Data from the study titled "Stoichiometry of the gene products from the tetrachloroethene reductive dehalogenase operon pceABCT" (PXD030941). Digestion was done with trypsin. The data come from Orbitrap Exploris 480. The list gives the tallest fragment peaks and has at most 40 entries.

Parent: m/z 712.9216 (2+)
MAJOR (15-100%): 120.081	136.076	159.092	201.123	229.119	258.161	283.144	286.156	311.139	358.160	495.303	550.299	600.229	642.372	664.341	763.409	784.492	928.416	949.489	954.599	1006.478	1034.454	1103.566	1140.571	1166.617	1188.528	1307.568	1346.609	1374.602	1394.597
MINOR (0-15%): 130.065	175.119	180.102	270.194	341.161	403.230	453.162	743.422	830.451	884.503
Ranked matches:
1. VEELGIPVLLNTK (90%)
Formula: C65H113N15O20
Monoisotopic mass: 1423.8286 Da
Precursor mass error: +0.0 ppm
Intensity explained: 17%
Bonds covered: 4 of 12
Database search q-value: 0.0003
Observed mass: 1423.829 Da
Order not fixed by the main ion series: V1-E2, G5-I6, P7-K13
Assigned peaks:
a2: 201.123
b2: 229.119
b3: 358.160
y7: 784.492
y9: 954.599